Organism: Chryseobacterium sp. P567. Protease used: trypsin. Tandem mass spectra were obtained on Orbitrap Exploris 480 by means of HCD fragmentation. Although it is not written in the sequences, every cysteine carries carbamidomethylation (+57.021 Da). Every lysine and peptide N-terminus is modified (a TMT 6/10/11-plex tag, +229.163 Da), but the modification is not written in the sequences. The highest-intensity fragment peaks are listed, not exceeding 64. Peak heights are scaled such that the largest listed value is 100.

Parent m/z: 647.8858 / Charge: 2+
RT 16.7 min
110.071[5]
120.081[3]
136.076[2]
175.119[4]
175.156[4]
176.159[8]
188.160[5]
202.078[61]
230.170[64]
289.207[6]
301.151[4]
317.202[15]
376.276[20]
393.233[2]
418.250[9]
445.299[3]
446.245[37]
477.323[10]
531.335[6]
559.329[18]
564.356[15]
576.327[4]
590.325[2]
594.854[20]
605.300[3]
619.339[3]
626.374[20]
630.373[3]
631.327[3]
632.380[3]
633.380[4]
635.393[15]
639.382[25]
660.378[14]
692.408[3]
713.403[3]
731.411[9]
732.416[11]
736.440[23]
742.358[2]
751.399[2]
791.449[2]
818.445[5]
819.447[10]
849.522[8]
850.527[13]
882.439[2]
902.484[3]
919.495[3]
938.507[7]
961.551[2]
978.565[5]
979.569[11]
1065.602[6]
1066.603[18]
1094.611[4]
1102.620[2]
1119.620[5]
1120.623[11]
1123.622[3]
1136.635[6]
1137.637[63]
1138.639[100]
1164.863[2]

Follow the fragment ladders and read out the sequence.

The precursor ion (m/z 647.8858, charge 2+) has a neutral mass of 1293.757 Da.

We read the y series from the C-terminus, starting from water plus a proton (19.018):
y1 376.276: +357.258 = K(+229.16)
y2 477.323: +101.047 = T
y3 564.356: +87.033 = S
y4 635.393: +71.037 = A
y5 736.440: +101.047 = T
y6 849.522: +113.082 = L/I
y7 978.565: +129.043 = E
The gap from the last y ion to the whole peptide (MH+) is 316.20, which corresponds to S with the terminal +229.16

With a proton (1.007) as the starting point, the b ladder from the N-terminus reads:
b1 317.202: +316.195 = S with the terminal +229.16
b2 446.245: +129.043 = E
b3 559.329: +113.084 = L/I
b4 660.378: +101.049 = T
b5 731.411: +71.033 = A
b6 818.445: +87.034 = S
b7 919.495: +101.050 = T
Whole peptide (MH+, less water) minus the last b ion: 357.26 = K(+229.16)

The peptide comes out as SEITASTK, calculated mass 1293.755 Da. Note that the steps do not separate L from I.

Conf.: very high
Peaks accounted for: 230.170: tag ion, 289.207: a1, 317.202: b1, 376.276: y1, 418.250: a2, 446.245: b2, 477.323: y2, 531.335: a3, 559.329: b3, 564.356: y3, 632.380: a4, 635.393: y4, 660.378: b4, 713.403: b5-H2O, 731.411: b5, 736.440: y5, 818.445: b6, 849.522: y6, 919.495: b7, 978.565: y7